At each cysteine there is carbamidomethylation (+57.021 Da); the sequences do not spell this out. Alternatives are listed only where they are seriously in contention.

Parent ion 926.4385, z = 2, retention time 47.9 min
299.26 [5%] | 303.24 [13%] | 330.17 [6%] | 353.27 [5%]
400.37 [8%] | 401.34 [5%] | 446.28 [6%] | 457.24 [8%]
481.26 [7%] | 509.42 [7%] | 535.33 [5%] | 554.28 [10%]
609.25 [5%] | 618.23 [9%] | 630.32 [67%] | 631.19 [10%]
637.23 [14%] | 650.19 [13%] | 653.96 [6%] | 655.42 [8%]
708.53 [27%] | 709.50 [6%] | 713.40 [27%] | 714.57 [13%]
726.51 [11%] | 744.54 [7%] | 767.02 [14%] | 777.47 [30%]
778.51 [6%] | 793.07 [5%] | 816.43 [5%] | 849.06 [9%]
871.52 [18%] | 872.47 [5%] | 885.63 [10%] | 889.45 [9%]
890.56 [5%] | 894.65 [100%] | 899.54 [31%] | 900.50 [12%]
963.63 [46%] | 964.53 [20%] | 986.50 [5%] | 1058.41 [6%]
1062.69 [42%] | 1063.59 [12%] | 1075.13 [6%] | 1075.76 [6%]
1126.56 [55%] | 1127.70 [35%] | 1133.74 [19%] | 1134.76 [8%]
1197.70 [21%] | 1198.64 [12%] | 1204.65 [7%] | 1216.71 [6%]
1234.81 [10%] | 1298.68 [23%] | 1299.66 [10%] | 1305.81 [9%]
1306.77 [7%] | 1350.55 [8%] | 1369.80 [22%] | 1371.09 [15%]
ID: GVYYATAYWM[+15.9949]PTEKR
Chance of being right: 0.99
Precursor mass error: -2.0 ppm; Explained intensity: 49%; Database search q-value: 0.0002; Protein's organism: Sus scrofa; Precursor neutral mass: 1850.862 Da
Assignments: y2 303.24 | b5 554.28 | y5 630.32 | y5+i 631.19 | b6-18 637.23 | y10^2 650.19 | b6 655.42 | b7 726.51 | y12^2 767.02 | y6 777.47 | y6+i 778.51 | b8-18 871.52 | b8 889.45 | b8+i 890.56 | y7 963.63 | y7+i 964.53 | y8 1126.56 | y8+i 1127.70 | y9 1197.70 | y9+i 1198.64 | b10-18 1204.65 | y10 1298.68 | y10+i 1299.66 | y11 1369.80

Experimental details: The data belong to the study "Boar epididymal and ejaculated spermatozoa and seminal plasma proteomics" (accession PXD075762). The sample analysed here came from Sus scrofa domesticus. The study characterises the proteomes of boar epididymal spermatozoa, ejaculated spermatozoa and seminal plasma to identify seminal plasma proteins bound to ejaculated sperm. Pooled samples from several boars were separated by SDS-PAGE into 20 gel bands each, and each band was analysed by nanoLC-MS/MS, in technical triplicate for the sperm samples. Sample details: strain: Pietrain; material: epididymal spermatozoa; health: mature fertile; fraction: gel band 15; extract: SDS extraction, SDS-PAGE in-gel tryptic digest. The digesting enzyme was trypsin. The fragmentation method was CID, and the measurements were made on LTQ Orbitrap Velos. Expect fragment mass errors of up to 0.5 m/z.